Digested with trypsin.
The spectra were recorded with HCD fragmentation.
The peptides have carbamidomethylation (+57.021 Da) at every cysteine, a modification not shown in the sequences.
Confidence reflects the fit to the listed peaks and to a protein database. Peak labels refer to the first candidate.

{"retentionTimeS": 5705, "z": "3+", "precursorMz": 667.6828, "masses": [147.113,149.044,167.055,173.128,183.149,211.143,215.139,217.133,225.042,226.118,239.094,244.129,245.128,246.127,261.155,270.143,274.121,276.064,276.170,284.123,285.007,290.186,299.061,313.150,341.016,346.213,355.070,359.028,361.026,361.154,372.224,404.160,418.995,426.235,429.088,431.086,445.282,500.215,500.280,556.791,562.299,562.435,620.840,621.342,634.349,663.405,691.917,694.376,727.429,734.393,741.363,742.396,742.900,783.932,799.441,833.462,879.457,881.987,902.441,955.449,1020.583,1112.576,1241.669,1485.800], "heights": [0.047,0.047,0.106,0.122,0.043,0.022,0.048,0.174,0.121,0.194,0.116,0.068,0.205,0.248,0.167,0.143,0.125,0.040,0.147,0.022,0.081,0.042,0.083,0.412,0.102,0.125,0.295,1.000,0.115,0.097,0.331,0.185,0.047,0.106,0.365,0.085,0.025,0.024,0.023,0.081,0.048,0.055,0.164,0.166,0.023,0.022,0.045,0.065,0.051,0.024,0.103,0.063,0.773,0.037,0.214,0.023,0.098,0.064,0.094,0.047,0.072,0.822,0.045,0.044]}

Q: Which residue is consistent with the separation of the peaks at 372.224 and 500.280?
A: Gap: 128.056 | Match: glutamine (Q) | Residue mass: 128.059

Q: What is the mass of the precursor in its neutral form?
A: With 1.00728 as the proton mass, (m/z − 1.00728) × 3 = 2000.027 Da.

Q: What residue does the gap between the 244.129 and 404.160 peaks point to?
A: They sit 160.031 apart, and that matches cysteine (C) with carbamidomethylation (residue mass 160.031).

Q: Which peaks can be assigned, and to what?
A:
* 147.11 = y1+ +K
* 372.22 = y4+ +PGA
* 500.28 = y5+ +Q
* 902.44 = y8+ +CEL
* 1112.58 = y10+ +PL
* 556.79 = y10++
* 620.84 = y11++ +K
* 694.38 = y12++ +F
* 742.90 = y13++ +P
* 799.44 = y14++ +I
* 879.46 = y15++ +C
* 244.13 = b2+ +(+43.01)-SL
* 404.16 = b3+ +C
* 734.39 = y13-NH3++
* 226.12 = b2-H2O+
* 500.22 = internal PLCE
* 741.36 = internal PLCELQ
* 621.34 = y11++ 13C

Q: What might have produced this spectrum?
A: (+43.01)-SLCIPFKPLCELQPGAK
Est. probability: 0.99

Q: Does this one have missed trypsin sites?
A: Missed sites: 0.

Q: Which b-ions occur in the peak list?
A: b2 and b3.

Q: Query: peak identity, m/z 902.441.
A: m/z 902.441 corresponds to y8+, i.e. the last 8 residues (CELQPGAK), charge 1+.